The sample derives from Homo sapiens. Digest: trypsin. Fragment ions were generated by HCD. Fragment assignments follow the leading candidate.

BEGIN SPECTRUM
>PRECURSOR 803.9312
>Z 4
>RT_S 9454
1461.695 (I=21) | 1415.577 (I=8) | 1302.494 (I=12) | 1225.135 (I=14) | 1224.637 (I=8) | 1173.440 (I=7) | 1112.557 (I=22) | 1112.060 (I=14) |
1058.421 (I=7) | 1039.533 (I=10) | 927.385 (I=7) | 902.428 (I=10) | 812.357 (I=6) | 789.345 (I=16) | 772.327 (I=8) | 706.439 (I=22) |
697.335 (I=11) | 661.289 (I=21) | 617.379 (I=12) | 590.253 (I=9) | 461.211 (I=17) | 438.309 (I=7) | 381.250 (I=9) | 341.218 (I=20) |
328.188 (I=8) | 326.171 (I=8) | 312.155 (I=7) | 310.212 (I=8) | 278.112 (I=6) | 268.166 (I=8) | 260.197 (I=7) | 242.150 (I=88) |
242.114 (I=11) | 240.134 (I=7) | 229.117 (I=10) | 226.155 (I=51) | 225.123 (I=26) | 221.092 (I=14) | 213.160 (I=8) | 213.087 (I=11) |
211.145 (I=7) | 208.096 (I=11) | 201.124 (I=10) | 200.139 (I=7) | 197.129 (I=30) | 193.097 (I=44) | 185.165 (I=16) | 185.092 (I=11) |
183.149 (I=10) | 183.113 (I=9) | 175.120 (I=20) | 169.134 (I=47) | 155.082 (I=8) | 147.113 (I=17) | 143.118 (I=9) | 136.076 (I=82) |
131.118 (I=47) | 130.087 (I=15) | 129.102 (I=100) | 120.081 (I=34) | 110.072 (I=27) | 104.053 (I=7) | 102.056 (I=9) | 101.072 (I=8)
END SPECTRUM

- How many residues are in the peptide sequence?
  The peptide is 27 residues long.

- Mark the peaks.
  imm. Q	101.072
imm. E	102.056
imm. M	104.053
y1-H2O	129.102
y1-NH3	130.087
imm. Y	136.076
y1	147.113
b2-NH3	225.123
b2	242.150
y2	260.197
int. PVI	310.212
int. DPV	312.155
int. LDP	326.171
int. VLD	328.188
b3	341.218
int. KPVI	438.309
y5	697.335
y6	812.357
y7	927.385
y8	1058.421
y18++	1112.060
y18++ 13C	1112.557
y9	1173.440
y20++	1224.637
y20++ 13C	1225.135
y10	1302.494
y11	1415.577

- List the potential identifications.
  LQVLDPVPKPVIKIEKIEDMDDNC(+57.02)YLK
Chance of being right: 0.99
Competing matches: -